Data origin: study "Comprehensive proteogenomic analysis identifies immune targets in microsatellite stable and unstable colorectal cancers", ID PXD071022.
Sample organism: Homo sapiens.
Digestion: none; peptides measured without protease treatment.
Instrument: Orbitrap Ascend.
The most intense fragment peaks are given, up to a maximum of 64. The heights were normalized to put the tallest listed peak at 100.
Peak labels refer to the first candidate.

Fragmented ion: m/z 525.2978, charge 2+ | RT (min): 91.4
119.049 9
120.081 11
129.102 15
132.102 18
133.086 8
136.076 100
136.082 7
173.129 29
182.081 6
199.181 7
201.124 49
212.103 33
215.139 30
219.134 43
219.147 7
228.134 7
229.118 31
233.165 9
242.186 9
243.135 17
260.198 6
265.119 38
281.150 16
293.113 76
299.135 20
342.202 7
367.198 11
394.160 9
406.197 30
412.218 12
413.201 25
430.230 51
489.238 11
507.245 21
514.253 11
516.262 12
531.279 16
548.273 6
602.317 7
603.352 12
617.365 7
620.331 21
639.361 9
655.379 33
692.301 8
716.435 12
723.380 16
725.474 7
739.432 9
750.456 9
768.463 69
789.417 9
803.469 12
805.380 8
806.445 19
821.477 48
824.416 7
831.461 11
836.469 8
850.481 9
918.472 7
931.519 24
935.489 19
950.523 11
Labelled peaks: 132.102 is y1, 219.134 is y2, 821.477 is y7, 950.523 is y8, 229.118 is b2, 342.202 is b3, 617.365 is b5, 716.435 is b6, 831.461 is b7, 803.469 is y7-H2O, 201.124 is a2, 120.081 is imm(F)
Proposed sequence: VELKFVDSL [0.50] or VELKFVDSI [0.50]
These differ only by I and L, which have the same mass.
Apparently also in the isolation window: YEILTPNSI (2+, m/z 525.28): 293.113 is b2, 406.197 is b3, 430.230 is y4, 531.279 is y5, 620.331 is b5